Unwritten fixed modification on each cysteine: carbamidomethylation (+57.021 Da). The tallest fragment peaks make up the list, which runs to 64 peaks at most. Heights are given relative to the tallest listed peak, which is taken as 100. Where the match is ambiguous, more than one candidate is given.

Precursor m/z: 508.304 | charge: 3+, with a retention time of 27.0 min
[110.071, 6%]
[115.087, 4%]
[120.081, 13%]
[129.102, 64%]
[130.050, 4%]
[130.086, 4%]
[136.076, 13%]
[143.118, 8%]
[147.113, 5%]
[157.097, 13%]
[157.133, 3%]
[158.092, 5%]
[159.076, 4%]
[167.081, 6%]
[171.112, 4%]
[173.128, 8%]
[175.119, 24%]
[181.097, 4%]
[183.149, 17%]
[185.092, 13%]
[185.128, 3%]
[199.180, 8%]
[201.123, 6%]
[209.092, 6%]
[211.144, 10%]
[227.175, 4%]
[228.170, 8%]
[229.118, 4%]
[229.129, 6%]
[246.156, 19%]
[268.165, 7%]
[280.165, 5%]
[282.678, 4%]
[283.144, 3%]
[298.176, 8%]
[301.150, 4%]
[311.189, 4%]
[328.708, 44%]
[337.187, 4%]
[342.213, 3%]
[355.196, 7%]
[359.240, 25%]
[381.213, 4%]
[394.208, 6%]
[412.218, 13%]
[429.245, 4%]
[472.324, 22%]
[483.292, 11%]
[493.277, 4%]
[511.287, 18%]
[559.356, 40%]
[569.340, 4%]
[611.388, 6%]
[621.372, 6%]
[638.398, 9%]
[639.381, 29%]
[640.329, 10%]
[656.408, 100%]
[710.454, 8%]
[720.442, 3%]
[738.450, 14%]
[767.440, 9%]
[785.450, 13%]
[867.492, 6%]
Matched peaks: y1+ 175.119, y2+ 246.156, y3+ 359.240, y4+ 472.324, y5+ 559.356, y6+ 656.408, y6++ 328.708, y7+ 785.450, b2+ 228.170, b7+ 639.381, b8+ 738.450, b9+ 867.492, y1-NH3+ 158.092, y2-NH3+ 229.129, y3-NH3+ 342.213, y6-H2O+ 638.398, y7-H2O+ 767.440, b2-NH3+ 211.144, b6-H2O++ 282.678, b7-H2O+ 621.372, b7-H2O++ 311.189, b8-H2O+ 720.442, a7+ 611.388, a8+ 710.454, int. GV-CO 129.102, int. LG-CO 143.118, int. GV 157.097, int. IA-CO 157.133, int. PS-H2O 167.081, int. LG 171.112, int. SL-CO 173.128, int. PS 185.092, int. IA 185.128, int. LI-CO 199.180, int. SL 201.123, int. LI 227.175, int. VE 229.118, int. PLG 268.165, int. PSL-H2O 280.165, int. PSL 298.176, int. GSGV 301.150, int. PLGS 355.196, int. PLGSG 412.218, int. PLGSGV 511.287
Best hit: KVPLGSGVEPSLIAR, high
Molecular formula: C68H119N19O20
Explained intensity: 83%
Protein match: ATP-dependent zinc metalloprotease FtsH (hflB, B6END6)
Organism: Aliivibrio salmonicida
Stretches of unproven order: K1-V2, P3-G7

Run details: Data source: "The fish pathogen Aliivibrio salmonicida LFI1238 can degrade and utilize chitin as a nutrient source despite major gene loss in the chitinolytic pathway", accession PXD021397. Organism: Aliivibrio salmonicida LFI1238. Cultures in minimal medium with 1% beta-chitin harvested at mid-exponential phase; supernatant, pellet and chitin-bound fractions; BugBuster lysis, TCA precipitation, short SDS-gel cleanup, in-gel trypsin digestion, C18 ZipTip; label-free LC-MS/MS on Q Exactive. Experimental condition: strain: LFI1238; medium: minimal medium with 1% beta-chitin as sole carbon source; time: mid-exponential phase. The proteins underwent trypsin digestion. Spectra from Q Exactive, fragmentation method HCD.